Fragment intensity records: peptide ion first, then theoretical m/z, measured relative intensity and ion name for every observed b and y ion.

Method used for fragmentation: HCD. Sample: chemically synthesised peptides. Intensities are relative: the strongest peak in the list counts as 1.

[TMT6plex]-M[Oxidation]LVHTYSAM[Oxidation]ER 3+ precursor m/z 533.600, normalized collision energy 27
(363.712, 1.000) "b4^2" / (414.236, 0.800) "b5^2" / (589.358, 0.610) "b3" /
(609.266, 0.570) "y5" / (772.329, 0.530) "y6" / (873.377, 0.500) "y7" /
(505.722, 0.360) "y8^2" / (490.290, 0.200) "b2" / (175.119, 0.160) "y1" /
(495.768, 0.160) "b6^2" / (522.234, 0.120) "y4" / (726.417, 0.110) "b4" /
(539.284, 0.100) "b7^2" / (437.192, 0.090) "y7^2" / (712.841, 0.080) "b10^2" /
(648.320, 0.050) "b9^2" / (377.206, 0.040) "b1" / (451.197, 0.040) "y3" /
(1010.436, 0.040) "y8" / (574.802, 0.030) "b8^2" / (304.162, 0.020) "y2" /
(386.668, 0.020) "y6^2"

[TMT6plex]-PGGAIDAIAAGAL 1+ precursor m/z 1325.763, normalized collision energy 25
(924.535, 1.000) "b8" / (740.414, 0.890) "b6" / (1066.609, 0.800) "b10" /
(995.572, 0.710) "b9" / (1194.668, 0.630) "b12" / (811.451, 0.430) "b7" /
(1123.631, 0.350) "b11" / (625.387, 0.240) "b5" / (512.303, 0.120) "b4" /
(441.266, 0.040) "b3" / (384.244, 0.030) "b2"

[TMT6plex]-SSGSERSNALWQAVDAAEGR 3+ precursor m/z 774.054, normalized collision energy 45
(503.257, 1.000) "y5" / (232.140, 0.650) "y2" / (175.119, 0.380) "y1" /
(609.817, 0.350) "b10^2" / (788.390, 0.250) "y8" / (766.886, 0.240) "b12^2" /
(553.275, 0.230) "b9^2" / (677.330, 0.210) "b5" / (548.288, 0.180) "b4" /
(702.857, 0.170) "b11^2" / (618.284, 0.160) "y6" / (1102.528, 0.150) "y10" /
(317.202, 0.140) "b1" / (916.448, 0.120) "y9" / (461.256, 0.110) "b3" /
(717.353, 0.110) "y7" / (802.405, 0.110) "b13^2" / (909.453, 0.110) "b15^2" /
(517.757, 0.100) "b8^2" / (1218.628, 0.090) "b10" / (432.220, 0.080) "y4" /
(404.234, 0.070) "b2" / (1034.506, 0.070) "b8" / (361.183, 0.060) "y3" /
(417.219, 0.060) "b6^2" / (1105.544, 0.050) "b9" / (1215.612, 0.050) "y11" /
(1286.649, 0.040) "y12" / (1404.707, 0.040) "b11" / (851.939, 0.030) "b14^2" /
(1487.724, 0.030) "y14" / (460.735, 0.020) "b7^2" / (822.416, 0.020) "y15^2" /
(1400.692, 0.020) "y13"

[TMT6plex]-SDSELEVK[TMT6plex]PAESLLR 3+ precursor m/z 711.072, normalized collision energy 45
(175.119, 1.000) "y1" / (648.304, 0.820) "b4" / (890.430, 0.740) "b6" /
(432.229, 0.630) "b2" / (785.452, 0.540) "y7" / (488.319, 0.410) "y4" /
(761.388, 0.370) "b5" / (673.882, 0.330) "b8^2" / (519.261, 0.250) "b3" /
(989.499, 0.220) "b7" / (317.202, 0.180) "b1" / (822.448, 0.120) "b11^2" /
(288.203, 0.110) "y2" / (401.287, 0.080) "y3" / (617.362, 0.060) "y5" /
(688.399, 0.060) "y6" / (865.964, 0.050) "b12^2" / (1142.709, 0.050) "y8" /
(757.927, 0.040) "b10^2" / (1241.778, 0.040) "y9" / (571.858, 0.030) "y8^2" /
(621.393, 0.030) "y9^2" / (722.408, 0.030) "b9^2" / (1370.820, 0.030) "y10"

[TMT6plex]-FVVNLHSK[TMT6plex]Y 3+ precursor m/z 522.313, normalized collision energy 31
(626.371, 1.000) "y3" / (689.418, 0.770) "b4" / (802.502, 0.630) "b5" /
(763.430, 0.310) "y4" / (382.219, 0.220) "y4^2" / (539.339, 0.190) "y2" /
(575.375, 0.190) "b3" / (476.307, 0.160) "b2" / (513.800, 0.140) "b7^2" /
(182.081, 0.110) "y1" / (470.284, 0.090) "b6^2" / (692.429, 0.050) "b8^2" /
(876.514, 0.040) "y5" / (990.557, 0.030) "y6"

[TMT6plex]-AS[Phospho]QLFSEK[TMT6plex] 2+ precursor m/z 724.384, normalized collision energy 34
(376.276, 1.000) "y1" / (301.207, 0.970) "b1" / (739.419, 0.920) "y4" /
(592.350, 0.790) "y3" / (852.503, 0.420) "y5" / (980.561, 0.420) "y6" /
(505.318, 0.300) "y2" / (709.348, 0.240) "b4" / (468.206, 0.200) "b2" /
(856.417, 0.150) "b5" / (596.264, 0.050) "b3" / (1072.491, 0.040) "b7" /
(1147.560, 0.040) "y7"

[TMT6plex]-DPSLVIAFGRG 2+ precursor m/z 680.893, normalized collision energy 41
(1016.589, 1.000) "y10" / (345.197, 0.780) "b1" / (741.434, 0.390) "b5" /
(642.366, 0.350) "b4" / (854.518, 0.120) "b6" / (507.267, 0.100) "y5" /
(529.282, 0.090) "b3" / (643.377, 0.090) "b10^2" / (620.352, 0.080) "y6" /
(719.420, 0.070) "y7" / (925.556, 0.070) "b7" / (289.162, 0.050) "y3" /
(832.504, 0.050) "y8" / (436.230, 0.040) "y4" / (919.536, 0.040) "y9" /
(232.140, 0.030) "y2" / (442.250, 0.020) "b2"

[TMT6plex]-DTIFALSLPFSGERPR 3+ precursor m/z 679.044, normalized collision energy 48
(559.329, 1.000) "b3" / (706.397, 0.830) "b4" / (446.245, 0.690) "b2" /
(777.434, 0.570) "b5" / (345.197, 0.300) "b1" / (272.172, 0.250) "y2" /
(175.119, 0.140) "y1" / (473.249, 0.100) "y8^2" / (890.518, 0.080) "b6" /
(945.490, 0.070) "y8" / (701.369, 0.060) "y6" / (848.437, 0.040) "y7" /
(214.640, 0.030) "y3^2" / (428.273, 0.030) "y3" / (307.672, 0.020) "y5^2" /
(424.722, 0.020) "y7^2" / (614.337, 0.020) "y5" / (977.551, 0.020) "b7" /
(1145.606, 0.010) "y10"

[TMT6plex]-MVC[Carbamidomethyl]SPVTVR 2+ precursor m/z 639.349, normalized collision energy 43
(175.119, 1.000) "y1" / (707.342, 0.850) "b4" / (361.211, 0.700) "b1" /
(460.279, 0.420) "b2" / (620.310, 0.390) "b3" / (917.487, 0.220) "y8" /
(571.356, 0.190) "y5" / (818.419, 0.190) "y7" / (903.463, 0.150) "b6" /
(274.187, 0.130) "y2" / (658.388, 0.130) "y6" / (375.235, 0.110) "y3" /
(1004.511, 0.070) "b7" / (804.395, 0.030) "b5" / (474.303, 0.020) "y4"

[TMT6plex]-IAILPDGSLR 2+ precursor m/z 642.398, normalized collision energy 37
(432.257, 1.000) "y4" / (640.460, 0.480) "b4" / (527.375, 0.460) "b3" /
(414.291, 0.380) "b2" / (941.541, 0.350) "y9" / (343.254, 0.310) "b1" /
(175.119, 0.250) "y1" / (852.539, 0.220) "b6" / (644.336, 0.200) "y6" /
(547.283, 0.110) "y5" / (870.504, 0.100) "y8" / (757.420, 0.080) "y7" /
(996.593, 0.050) "b8" / (288.203, 0.030) "y2" / (909.561, 0.030) "b7" /
(375.235, 0.010) "y3"

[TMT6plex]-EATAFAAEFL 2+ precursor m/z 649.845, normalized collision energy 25
(1020.520, 1.000) "b8" / (279.170, 0.682) "y2" / (820.440, 0.518) "b6" /
(891.477, 0.377) "b7" / (749.403, 0.365) "b5" / (602.335, 0.153) "b4" /
(132.102, 0.059) "y1" / (408.213, 0.024) "y3" / (430.250, 0.024) "b2" /
(531.298, 0.024) "b3" / (1167.588, 0.024) "b9" / (479.250, 0.012) "y4"

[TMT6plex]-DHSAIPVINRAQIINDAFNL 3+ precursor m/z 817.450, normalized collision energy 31
(1029.568, 1.000) "b17^2" / (994.050, 0.926) "b16^2" / (822.973, 0.741) "b13^2" /
(753.409, 0.704) "b5" / (766.431, 0.593) "b12^2" / (879.515, 0.593) "b14^2" /
(320.666, 0.370) "b4^2" / (246.145, 0.333) "y2" / (640.325, 0.333) "b4" /
(377.208, 0.296) "b5^2" / (1103.103, 0.296) "b18^2" / (345.197, 0.185) "b1" /
(936.536, 0.185) "b15^2" / (666.883, 0.111) "b10^2" / (702.401, 0.111) "b11^2" /
(285.148, 0.074) "b3^2" / (393.213, 0.074) "y3" / (425.735, 0.074) "b6^2" /
(569.288, 0.074) "b3" / (985.047, 0.074) "y18^2" / (132.102, 0.037) "y1" /
(475.269, 0.037) "b7^2" / (531.811, 0.037) "b8^2" / (1160.124, 0.037) "b19^2"